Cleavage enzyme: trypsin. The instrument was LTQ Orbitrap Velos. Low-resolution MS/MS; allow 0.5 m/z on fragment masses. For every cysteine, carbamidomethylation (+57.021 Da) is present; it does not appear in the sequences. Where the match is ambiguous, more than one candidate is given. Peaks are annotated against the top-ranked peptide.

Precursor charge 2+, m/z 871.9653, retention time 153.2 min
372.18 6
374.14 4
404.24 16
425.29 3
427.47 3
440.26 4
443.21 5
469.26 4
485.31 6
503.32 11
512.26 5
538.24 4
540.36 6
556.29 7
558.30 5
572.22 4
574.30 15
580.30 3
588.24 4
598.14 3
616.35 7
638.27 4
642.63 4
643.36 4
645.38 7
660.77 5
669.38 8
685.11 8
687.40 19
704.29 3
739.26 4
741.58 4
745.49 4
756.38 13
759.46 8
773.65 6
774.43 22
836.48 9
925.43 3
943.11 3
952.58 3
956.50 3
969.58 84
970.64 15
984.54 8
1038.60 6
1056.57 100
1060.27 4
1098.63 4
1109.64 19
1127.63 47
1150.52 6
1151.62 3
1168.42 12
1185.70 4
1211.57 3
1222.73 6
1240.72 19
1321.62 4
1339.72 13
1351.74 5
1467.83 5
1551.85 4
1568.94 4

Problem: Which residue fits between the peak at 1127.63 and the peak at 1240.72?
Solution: The gap comes to 113.09. The residue that fits is leucine or isoleucine (L/I), residue mass 113.08.

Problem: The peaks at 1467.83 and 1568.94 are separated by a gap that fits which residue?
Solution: Measured gap 101.11 versus residue mass 101.05: a match to threonine (T).

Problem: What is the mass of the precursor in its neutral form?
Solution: Subtract 1.00728 from the m/z and multiply the result by 2: 1741.916 Da.

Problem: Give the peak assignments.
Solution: 404.24 y4; 574.30 y6 +AV; 645.38 y7 +A; 759.46 y8 +N; 969.58 y10 +PL; 1056.57 y11 +S; 1127.63 y12 +A; 1240.72 y13 +L; 374.14 b3 +MLE; 616.35 b5 +EL; 687.40 b6 +A; 774.43 b7 +S; 984.54 b9 +PL; 1098.63 b10 +N; 1339.72 b13 +AAV; 1467.83 b15 +GA; 1568.94 b16 +T; 556.29 y6-H2O; 952.58 y10-NH3; 1038.60 y11-H2O; 1109.64 y12-H2O; 1351.74 y14-H2O; 669.38 b6-H2O; 756.38 b7-H2O; 1321.62 b13-H2O; 1551.85 b16-NH3; 588.24 a5; 956.50 a9; 503.32 y5 or b4; 970.64 y10 isotope

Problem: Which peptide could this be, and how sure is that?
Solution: MLEELASPLNAAVGATR
Confidence in the match: 99%
Lower-ranked matches: -

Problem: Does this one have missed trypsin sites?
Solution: Missed sites: 0.

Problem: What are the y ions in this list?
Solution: y4, y6, y7, y8, y10, y11, y12 and y13.

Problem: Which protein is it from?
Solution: Electron transfer flavoprotein subunit alpha (CGC20_13495, A0A504WXC4), residues 222 to 238 (not unique: other genes encoding it, 1).

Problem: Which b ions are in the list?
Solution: b3, b5, b6, b7, b9, b10, b13, b15 and b16.